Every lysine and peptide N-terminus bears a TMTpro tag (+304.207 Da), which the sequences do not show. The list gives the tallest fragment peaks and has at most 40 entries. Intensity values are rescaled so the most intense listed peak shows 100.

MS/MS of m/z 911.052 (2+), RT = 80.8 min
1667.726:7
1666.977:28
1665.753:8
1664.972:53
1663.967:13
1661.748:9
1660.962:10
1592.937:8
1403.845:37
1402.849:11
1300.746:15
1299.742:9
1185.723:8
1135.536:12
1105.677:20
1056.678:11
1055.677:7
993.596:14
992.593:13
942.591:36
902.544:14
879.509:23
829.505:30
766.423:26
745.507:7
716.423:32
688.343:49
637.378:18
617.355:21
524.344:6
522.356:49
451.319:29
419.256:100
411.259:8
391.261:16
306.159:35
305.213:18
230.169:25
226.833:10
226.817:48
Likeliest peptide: NPTVLLIEDAK
Chance of being right: 99%
Mods: only the fixed ones
Molecular formula: C70[13C]14H143N15[15N]4O24
Theoretical neutral mass: 1820.0904 Da
Matched intensity: 56%
Source protein: Uncharacterized protein (Bd3472, Q6MHR8)
Position in protein: 45-55
Peak identities: b1+ = 419.256; y2+ = 522.356; b6+ = 942.591; b4+ = 716.423; b5+ = 829.505; y1+ = 451.319; y4+ = 766.423; y5+ = 879.509; b3+ = 617.355; y7+ = 1105.677; y3+ = 637.378; whole tag = 305.213; a1+ = 391.261; y6+ isotope = 993.596; prec-NH3++ = 902.544; y6+ = 992.593; y10+ = 1402.849; b9+ = 1299.742; int. PTVL = 411.259; b7+ = 1055.677; int. PTVLL = 524.344

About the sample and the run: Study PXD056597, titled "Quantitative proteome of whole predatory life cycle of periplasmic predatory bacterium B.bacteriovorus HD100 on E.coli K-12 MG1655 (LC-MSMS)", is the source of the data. Organism of origin: Bdellovibrio bacteriovorus HD100. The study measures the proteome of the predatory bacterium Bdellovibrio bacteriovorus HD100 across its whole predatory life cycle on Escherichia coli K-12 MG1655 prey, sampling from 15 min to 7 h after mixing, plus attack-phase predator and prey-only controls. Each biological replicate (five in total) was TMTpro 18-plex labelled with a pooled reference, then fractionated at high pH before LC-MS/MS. Conditions of this sample: strain: HD100 and K-12 MG1655; material: cell pellet; genotype: wild type; medium: Ca/HEPES buffer. The digestion used trypsin. MS used: Orbitrap Fusion Lumos.